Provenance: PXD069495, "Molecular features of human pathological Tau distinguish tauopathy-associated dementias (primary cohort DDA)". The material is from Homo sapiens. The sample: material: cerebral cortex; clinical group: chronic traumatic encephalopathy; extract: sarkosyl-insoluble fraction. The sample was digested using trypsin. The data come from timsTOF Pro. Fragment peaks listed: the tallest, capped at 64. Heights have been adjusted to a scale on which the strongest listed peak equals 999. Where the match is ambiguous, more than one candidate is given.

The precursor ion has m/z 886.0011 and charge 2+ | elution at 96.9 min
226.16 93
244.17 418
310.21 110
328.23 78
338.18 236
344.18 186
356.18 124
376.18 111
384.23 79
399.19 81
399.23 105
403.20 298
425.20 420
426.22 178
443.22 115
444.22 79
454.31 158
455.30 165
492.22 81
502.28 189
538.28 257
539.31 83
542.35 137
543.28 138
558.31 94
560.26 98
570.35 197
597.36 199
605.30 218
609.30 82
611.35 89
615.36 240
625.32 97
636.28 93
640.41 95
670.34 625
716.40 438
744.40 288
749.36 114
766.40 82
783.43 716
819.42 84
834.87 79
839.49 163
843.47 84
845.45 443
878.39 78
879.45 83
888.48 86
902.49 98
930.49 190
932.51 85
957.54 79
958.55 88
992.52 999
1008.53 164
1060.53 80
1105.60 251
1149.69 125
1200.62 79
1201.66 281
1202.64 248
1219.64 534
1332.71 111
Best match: ILTLEPTALTIC(+47.98)PIPK (prob. 90%)
PTMs: trioxidation on C12
Formula: C80H139N17O25S
Precursor error: +1.6 ppm
Bond coverage: 8 of 15
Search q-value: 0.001
Precursor neutral mass: 1769.988 Da
Residues the ladder does not order: I1-T3, L4-E5, P6-T7, T10-I11, P13-I14, P15-K16
Peak assignments: 226.16 -> y2-H2O, 244.17 -> y2, 310.21 -> b3-H2O, 328.23 -> b3, 454.31 -> y4, 502.28 -> y9++, 570.35 -> b5, 605.30 -> y5, 819.42 -> y7, 839.49 -> b8, 932.51 -> y8, 1201.66 -> y11